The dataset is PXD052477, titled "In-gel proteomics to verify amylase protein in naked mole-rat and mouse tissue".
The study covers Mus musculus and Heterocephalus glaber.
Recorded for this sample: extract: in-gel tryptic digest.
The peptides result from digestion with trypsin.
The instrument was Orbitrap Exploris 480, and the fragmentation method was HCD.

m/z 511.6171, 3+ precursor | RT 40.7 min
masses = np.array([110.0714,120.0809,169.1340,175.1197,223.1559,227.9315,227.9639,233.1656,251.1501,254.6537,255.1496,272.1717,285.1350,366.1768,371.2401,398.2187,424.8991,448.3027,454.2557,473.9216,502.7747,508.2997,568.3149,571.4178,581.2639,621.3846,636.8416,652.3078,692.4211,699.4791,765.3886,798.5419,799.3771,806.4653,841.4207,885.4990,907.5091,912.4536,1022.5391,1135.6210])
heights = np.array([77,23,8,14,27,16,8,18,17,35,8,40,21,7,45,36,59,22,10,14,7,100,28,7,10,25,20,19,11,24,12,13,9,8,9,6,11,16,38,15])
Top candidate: IFHIDTNALHVPR - 0.99
Mods: none
Monoisotopic mass: 1531.8259 Da
Precursor mass error: +2.3 ppm
Intensity explained: 81%
Cleavages seen: 12 of 12
Order not shown by the fragments: none
What each peak is: 110.07 imm. H, 120.08 imm. F, 175.12 y1, 223.16 int HI-CO, 233.17 a2, 251.15 int HI, 254.65 y4++, 272.17 y2, 285.14 int FH, 366.18 int HID, 371.24 y3, 398.22 b3, 424.90 y11+++, 454.26 y8++, 473.92 y12+++, 508.30 y4, 568.31 y10++, 621.38 y5, 636.84 y11++, 692.42 y6, 806.47 y7, 841.42 b7, 907.51 y8, 912.45 b8, 1022.54 y9, 1135.62 y10